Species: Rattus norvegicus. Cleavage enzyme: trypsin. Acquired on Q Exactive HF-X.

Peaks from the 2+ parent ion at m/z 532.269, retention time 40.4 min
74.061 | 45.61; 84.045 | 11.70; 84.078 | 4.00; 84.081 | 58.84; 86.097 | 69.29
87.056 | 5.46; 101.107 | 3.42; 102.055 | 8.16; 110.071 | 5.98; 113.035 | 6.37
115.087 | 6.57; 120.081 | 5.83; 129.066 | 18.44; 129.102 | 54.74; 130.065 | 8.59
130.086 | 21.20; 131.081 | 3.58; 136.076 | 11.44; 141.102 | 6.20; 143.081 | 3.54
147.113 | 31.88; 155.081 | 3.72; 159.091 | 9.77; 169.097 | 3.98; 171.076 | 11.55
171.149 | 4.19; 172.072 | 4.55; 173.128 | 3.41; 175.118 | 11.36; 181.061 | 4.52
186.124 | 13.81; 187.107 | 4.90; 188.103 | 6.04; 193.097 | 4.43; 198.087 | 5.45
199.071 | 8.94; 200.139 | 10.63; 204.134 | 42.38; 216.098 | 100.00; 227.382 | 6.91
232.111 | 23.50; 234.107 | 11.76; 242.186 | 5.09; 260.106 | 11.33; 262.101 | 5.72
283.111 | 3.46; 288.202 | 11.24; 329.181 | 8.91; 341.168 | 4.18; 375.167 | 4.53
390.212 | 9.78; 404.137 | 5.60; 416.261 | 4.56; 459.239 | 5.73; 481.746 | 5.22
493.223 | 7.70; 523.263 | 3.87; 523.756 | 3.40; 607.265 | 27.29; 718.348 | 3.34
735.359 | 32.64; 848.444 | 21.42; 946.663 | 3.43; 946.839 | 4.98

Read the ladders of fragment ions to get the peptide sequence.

Since the precursor at m/z 532.269 has charge 2+, its neutral mass is 1062.523 Da.

y ladder as read from the C-terminus, with water plus a proton (19.018) as the base:
y1 147.113: +128.095 = K
y2 204.134: +57.021 = G
y3 390.212: +186.078 = W
y4 493.223: +103.011 = C
y5 607.265: +114.042 = N
y6 735.359: +128.094 = K
y7 848.444: +113.085 = L/I
Delta (MH+ - last y): 215.09 = a gap consistent with N + T, or Q + S

Here is the b series, read from the N-terminus and starting from a proton (1.007):
b2 216.098: +215.091 = a gap consistent with N + T, or Q + S
b3 329.181: +113.083 = L/I

From these steps alone: <215.091>LKNCWGK. L = Leu or Ile.

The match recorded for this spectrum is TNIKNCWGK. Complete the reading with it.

215.091 Da is TN, whose residues add up to 215.091.
Calculated mass 1062.528 Da; observed 1062.523 Da.

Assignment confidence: 0.99
Annotation: 147.113 is y1, 204.134 is y2, 390.212 is y3, 493.223 is y4, 607.265 is y5, 735.359 is y6, 848.444 is y7, 481.746 is y8^2+, 216.098 is b2, 329.181 is b3, 129.102 is y1-18, 130.086 is y1-17, 186.124 is y2-18, 187.107 is y2-17, 198.087 is b2-18, 199.071 is b2-17, 74.061 is a1, 188.103 is a2, 523.263 is parent-18^2+, 523.756 is parent-17^2+, 242.186 is IK internal, 404.137 is NCW internal, 459.239 is IKNC internal, 84.081 is imm. K-17, 86.097 is imm. L/I, 87.056 is imm. N, 101.107 is imm. K, 159.091 is imm. W